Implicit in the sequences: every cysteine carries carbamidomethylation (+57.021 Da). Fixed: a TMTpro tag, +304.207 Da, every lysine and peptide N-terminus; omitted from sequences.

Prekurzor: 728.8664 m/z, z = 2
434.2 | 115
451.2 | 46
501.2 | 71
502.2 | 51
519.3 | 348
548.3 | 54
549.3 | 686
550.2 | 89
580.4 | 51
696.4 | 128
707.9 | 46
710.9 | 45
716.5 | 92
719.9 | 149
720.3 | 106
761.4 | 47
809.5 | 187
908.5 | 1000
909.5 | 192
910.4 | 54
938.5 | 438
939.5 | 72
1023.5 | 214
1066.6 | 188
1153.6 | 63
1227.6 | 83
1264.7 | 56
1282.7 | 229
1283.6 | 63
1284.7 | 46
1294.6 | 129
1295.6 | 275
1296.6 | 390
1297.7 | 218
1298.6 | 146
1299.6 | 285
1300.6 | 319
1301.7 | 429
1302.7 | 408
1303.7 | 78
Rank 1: EDFLEQSER - 99%
PTMs: only the fixed ones
Calculated mass: 1455.7166 Da
Precursor error: +1.1 ppm
Intensity explained: 56%
Bonds covered: 8 of 8
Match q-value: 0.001
Residues whose order the peaks leave open: none
Fragment matches:
434.2 → b1
501.2 → y4-H2O
519.3 → y4
549.3 → b2
550.2 → b2 iso1
696.4 → b3
719.9 → p-H2O²⁺
761.4 → y6
809.5 → b4
908.5 → y7
909.5 → y7 iso1
938.5 → b5
939.5 → b5 iso1
1023.5 → y8
1066.6 → b6
1153.6 → b7
1264.7 → b8-H2O
1282.7 → b8
1283.6 → b8 iso1

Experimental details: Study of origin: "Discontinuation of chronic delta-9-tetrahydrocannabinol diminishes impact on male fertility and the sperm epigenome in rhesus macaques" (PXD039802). Taxon: Macaca mulatta. Recorded for this sample: run type: fraction series; material: seminal fluid; mixed conditions: pre-THC, moderate THC, heavy THC and post-discontinuation samples plus pooled reference. The proteins were cleaved with trypsin. The mass spectrometer used for acquisition was Orbitrap Fusion. MS2 resolution: low (0.5 m/z tolerance).